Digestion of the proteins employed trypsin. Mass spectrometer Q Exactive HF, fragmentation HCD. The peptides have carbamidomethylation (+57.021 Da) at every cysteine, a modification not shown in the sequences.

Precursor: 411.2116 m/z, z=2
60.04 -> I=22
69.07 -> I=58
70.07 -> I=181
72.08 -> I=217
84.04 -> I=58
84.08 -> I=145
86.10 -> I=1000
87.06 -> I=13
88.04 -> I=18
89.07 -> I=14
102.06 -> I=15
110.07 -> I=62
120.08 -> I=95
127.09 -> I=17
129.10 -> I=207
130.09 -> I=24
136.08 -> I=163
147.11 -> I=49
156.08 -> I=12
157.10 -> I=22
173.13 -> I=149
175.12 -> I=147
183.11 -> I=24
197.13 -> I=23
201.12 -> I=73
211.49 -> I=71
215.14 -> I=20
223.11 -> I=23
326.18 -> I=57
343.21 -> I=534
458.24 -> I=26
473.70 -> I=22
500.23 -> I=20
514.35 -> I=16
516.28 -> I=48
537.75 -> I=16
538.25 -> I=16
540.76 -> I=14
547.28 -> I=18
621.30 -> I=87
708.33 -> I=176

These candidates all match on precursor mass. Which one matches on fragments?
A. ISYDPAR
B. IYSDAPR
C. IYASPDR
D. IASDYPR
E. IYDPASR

Result: A, ISYDPAR. Matched b and y ions stand at 6 for A, 4 for B, 2 for C, 2 for D and 2 for E.

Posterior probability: 0.99
Peak annotations:
- 175.12: y1 +R
- 343.21: y3 +PA
- 458.24: y4 +D
- 621.30: y5 +Y
- 708.33: y6 +S
- 201.12: b2 +IS
- 326.18: y3-NH3
- 183.11: b2-H2O
- 173.13: a2
- 60.04: imm. S
- 70.07: imm. P
- 86.10: imm. L/I
- 88.04: imm. D
- 136.08: imm. Y